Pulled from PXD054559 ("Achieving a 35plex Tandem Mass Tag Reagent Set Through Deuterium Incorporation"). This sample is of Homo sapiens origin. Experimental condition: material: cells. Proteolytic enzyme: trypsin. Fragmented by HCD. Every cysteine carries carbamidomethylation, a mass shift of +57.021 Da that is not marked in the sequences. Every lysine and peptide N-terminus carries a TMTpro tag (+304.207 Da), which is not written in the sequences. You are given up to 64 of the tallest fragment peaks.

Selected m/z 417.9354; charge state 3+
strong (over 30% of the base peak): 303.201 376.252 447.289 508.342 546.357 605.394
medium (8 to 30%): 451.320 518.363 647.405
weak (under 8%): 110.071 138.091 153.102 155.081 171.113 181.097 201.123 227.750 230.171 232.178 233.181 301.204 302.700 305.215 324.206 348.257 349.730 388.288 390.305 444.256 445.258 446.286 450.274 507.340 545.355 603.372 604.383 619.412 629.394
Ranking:
- AAVTPGK, probability 0.98
Molecular formula: C44[13C]14H100N10[15N]4O15 | Calculated monoisotopic mass: 1250.7844 Da | Precursor error: +0.0 ppm | Bond coverage: 6 of 6 | Protein: Nucleolin (NCL, P19338) | Protein positions: 81-87 | Organism: Homo sapiens | Observed mass: 1250.784 Da | Order not fixed by the main ion series: none
Assigned peaks:
155.081 → internal PG
171.113 → internal AV
201.123 → internal VT
303.201 → y3^2
305.215 → tag ion
348.257 → a1
376.252 → b1
447.289 → b2
451.320 → y1
508.342 → y2
518.363 → a3
546.357 → b3
605.394 → y3
619.412 → a4
629.394 → b4-18
647.405 → b4